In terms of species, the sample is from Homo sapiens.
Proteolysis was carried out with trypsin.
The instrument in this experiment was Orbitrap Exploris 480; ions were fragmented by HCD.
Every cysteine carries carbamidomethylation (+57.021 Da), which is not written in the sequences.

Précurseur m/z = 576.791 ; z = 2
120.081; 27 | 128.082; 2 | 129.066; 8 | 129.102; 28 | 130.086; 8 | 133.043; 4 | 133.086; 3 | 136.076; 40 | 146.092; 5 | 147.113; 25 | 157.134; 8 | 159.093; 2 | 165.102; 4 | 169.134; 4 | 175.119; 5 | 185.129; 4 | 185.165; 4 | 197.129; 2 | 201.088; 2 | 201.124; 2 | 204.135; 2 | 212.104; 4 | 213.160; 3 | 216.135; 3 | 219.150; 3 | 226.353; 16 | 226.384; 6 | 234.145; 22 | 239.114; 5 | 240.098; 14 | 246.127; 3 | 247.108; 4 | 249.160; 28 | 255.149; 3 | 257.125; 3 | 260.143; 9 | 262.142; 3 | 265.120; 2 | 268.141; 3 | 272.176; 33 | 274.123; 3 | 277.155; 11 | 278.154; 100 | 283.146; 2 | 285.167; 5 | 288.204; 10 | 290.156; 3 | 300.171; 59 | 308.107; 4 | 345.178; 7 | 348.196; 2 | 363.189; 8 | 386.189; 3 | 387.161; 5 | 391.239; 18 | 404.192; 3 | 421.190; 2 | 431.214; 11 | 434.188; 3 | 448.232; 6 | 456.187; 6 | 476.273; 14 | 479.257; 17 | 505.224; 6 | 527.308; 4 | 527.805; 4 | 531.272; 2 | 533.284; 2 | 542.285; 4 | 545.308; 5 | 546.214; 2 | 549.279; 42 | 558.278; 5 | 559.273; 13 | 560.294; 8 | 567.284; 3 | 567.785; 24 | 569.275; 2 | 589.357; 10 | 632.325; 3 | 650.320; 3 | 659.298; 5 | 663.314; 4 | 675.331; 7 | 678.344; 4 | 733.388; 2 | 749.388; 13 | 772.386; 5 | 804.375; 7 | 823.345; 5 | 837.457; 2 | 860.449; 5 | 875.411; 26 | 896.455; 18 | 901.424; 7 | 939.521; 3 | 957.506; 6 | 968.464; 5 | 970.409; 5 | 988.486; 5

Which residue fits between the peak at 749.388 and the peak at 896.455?
A difference of 147.067 is observed; it matches phenylalanine (F), residue mass 147.068.

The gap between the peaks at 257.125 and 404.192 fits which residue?
A gap of 147.067 fits phenylalanine (F), residue mass 147.068.

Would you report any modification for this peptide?
None.

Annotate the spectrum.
{"y1": 147.113, "y2": 234.145, "y3": 363.189, "y4": 476.273, "y5": 589.357, "y6": 749.388, "y7": 896.455, "b2": 257.125, "b3": 404.192, "y1-H2O": 129.102, "y1-NH3": 130.086, "y2-H2O": 216.135, "y3-H2O": 345.178, "b2-H2O": 239.114, "b2-NH3": 240.098, "b4-H2O": 546.214, "b5-H2O": 659.298, "b6-H2O": 772.386, "b7-H2O": 901.424, "parent-H2O++": 567.785, "int. FCI": 421.190, "imm F": 120.081, "imm C(cam)": 133.043}

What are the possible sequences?
QQFCILESK [99%]
Probably co-isolated: YLAEVAAGDDK (2+), giving y2 262.142, b2 277.155, y4 434.188, y5 505.224, y7 675.331, y8 804.375, y9 875.411